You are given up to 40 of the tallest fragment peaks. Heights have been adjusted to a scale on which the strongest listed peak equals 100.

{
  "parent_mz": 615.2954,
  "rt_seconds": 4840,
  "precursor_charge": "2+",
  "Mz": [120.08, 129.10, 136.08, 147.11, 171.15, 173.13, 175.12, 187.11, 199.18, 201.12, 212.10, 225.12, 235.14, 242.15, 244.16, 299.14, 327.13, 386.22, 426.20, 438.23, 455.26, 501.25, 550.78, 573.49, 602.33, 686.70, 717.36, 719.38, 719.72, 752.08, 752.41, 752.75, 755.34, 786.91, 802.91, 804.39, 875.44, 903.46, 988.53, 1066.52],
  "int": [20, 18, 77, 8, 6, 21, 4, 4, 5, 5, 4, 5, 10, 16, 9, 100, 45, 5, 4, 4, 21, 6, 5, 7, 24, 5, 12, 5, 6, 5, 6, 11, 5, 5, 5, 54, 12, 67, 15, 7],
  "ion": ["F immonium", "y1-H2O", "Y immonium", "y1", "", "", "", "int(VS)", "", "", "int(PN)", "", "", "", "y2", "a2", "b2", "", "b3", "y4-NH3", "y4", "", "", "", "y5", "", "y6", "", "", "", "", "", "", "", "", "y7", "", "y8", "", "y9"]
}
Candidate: YYVSDFPNPK 0.99
Modified residues: none; Molecular formula: C59H80N12O17; Precursor error: -0.2 ppm; Intensity explained: 73%; Measured neutral mass: 1228.576 Da; Order taken from the database: P7-N8

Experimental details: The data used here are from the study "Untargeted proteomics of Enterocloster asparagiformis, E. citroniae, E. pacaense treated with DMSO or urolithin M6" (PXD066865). Sample details: material: cell lysate; treatment: vehicle (DMSO); time: 4 h. The protease here was trypsin. MS used: Orbitrap Fusion.